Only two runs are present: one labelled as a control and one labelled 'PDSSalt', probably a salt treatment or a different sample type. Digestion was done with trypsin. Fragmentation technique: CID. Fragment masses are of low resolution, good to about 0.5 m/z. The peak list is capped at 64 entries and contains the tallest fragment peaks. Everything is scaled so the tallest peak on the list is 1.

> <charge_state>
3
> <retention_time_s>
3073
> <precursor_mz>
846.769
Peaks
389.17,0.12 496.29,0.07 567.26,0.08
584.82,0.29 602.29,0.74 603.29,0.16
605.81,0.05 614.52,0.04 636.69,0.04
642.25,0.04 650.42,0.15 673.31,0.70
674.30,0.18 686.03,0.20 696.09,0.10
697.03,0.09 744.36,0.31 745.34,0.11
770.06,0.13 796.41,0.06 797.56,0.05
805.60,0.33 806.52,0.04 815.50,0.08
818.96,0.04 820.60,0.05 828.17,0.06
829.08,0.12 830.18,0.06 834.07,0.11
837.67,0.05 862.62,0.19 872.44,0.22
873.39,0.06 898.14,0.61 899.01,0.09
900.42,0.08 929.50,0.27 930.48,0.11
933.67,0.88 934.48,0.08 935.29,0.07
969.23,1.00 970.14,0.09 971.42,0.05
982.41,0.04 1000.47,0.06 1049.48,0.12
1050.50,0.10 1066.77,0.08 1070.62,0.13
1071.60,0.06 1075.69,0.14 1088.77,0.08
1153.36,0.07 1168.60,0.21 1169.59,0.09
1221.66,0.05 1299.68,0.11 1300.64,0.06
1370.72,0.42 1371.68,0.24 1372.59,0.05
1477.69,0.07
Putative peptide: FAAVPSGGGGVAVSAAAPAAGGAAAPAAESK 90%
PTMs: none; Elemental formula: C110H176N32O37; Monoisotopic mass: 2537.2874 Da; Matched intensity: 83%; Bond coverage: 14 of 30; Observed mass: 2537.285 Da
Peak identities: y6 at 602.29 | y7 +A at 673.31 | y9 +AA at 815.50 | y10 +G at 872.44 | y11 +G at 929.50 | y12 +A at 1000.47 | y14 +PA at 1168.60 | y14++ at 584.82 | y27++ at 1075.69 | b4 at 389.17 | b11 at 900.42 | b12 +A at 971.42 | b13 +V at 1070.62 | b16 +SAA at 1299.68 | b16++ at 650.42 | b17 +A at 1370.72 | b17++ at 686.03 | b19++ +PA at 770.06 | b20++ +A at 805.60 | b21++ +G at 834.07 | b22++ +G at 862.62 | b24++ +AA at 933.67 | b25++ +A at 969.23 | b28++ +PAA at 1088.77 | b29++ +E at 1153.36 | y12-H2O at 982.41 | y15-H2O at 1221.66 | b15-H2O++ at 605.81 | b20-H2O++ at 796.41 | y8 or b9 at 744.36 | y22++ or b23++ at 898.14 | y6 isotope at 603.29 | y7 isotope at 674.30 | y10 isotope at 873.39 | y11 isotope at 930.48 | y14 isotope at 1169.59 | b16 isotope at 1300.64 | b17 isotope at 1371.68